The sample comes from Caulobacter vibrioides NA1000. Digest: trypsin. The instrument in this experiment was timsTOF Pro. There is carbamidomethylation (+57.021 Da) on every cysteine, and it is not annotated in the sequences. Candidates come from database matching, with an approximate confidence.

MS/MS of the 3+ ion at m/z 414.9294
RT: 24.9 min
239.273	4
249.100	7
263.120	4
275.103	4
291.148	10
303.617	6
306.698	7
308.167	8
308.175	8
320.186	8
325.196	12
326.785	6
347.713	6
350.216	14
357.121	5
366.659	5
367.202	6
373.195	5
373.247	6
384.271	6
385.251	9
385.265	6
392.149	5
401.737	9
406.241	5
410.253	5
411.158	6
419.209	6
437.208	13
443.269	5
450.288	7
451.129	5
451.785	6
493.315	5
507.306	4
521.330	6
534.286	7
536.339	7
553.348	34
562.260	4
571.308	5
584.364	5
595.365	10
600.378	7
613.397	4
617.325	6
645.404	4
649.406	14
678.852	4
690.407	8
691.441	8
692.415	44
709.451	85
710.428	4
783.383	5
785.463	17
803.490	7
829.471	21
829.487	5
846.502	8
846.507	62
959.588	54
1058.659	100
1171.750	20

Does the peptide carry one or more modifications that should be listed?
None to report.

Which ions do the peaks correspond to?
y3	385.251
y5²⁺	306.698
y6	709.451
y7	846.507
y8	959.588
y9	1058.659
y10	1171.750
y5-NH3	595.365
y6-NH3	692.415
y7-NH3	829.471
y9-NH3²⁺	521.330
internal-PAR	325.196

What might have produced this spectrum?
ALVIHPARPLR
Confidence: 0.99
Other contenders: none close

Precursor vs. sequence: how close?
A theoretical m/z of 414.9313 puts the error at -4.6 ppm.

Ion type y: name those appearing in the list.
y3, y5, y6, y7, y8, y9 and y10.

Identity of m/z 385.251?
Ion y3 is the peak at m/z 385.251: the last 3 residues (PLR), charge 1+.